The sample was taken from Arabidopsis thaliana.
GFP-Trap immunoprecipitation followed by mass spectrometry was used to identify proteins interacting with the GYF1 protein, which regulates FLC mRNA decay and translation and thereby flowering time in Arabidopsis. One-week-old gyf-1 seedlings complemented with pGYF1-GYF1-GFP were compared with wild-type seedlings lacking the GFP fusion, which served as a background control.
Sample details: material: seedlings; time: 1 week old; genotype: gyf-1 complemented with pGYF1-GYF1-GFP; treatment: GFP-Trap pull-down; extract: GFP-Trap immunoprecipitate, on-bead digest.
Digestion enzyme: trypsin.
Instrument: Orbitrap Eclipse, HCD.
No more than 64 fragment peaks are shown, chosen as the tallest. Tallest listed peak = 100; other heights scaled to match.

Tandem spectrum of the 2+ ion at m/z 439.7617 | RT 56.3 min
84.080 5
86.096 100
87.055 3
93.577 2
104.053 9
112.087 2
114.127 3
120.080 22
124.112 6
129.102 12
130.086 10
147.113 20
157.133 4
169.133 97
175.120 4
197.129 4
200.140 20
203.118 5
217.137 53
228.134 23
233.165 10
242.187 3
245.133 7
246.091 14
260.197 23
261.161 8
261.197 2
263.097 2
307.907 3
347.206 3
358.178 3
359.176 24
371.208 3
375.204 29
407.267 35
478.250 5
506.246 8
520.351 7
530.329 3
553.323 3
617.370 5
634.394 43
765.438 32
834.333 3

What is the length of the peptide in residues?
It contains 7 residues.

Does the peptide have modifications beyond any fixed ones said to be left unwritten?
No modification to report.

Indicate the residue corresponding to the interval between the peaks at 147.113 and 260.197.
The two peaks differ by 113.084; this matches leucine or isoleucine (L/I), residue mass 113.084.

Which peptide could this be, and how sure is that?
{"INMLFIK": 0.99}

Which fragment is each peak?
mz,ion
84.080,imm(K-NH3)
86.096,imm(L/I)
87.055,imm(N)
104.053,imm(M)
120.080,imm(F)
129.102,y1-H2O
130.086,y1-NH3
147.113,y1
200.140,a2
217.137,internal ML-CO
228.134,b2
233.165,internal LF-CO
242.187,y2-H2O
245.133,internal ML
246.091,internal NM
260.197,y2
261.161,internal LF
359.176,b3
407.267,y3
506.246,internal NMLF
520.351,y4
765.438,y6

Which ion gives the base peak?
The annotation at m/z 86.096 is imm(L/I), which stands for the immonium ion of leucine or isoleucine.

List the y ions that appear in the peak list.
y1, y2, y3, y4 and y6.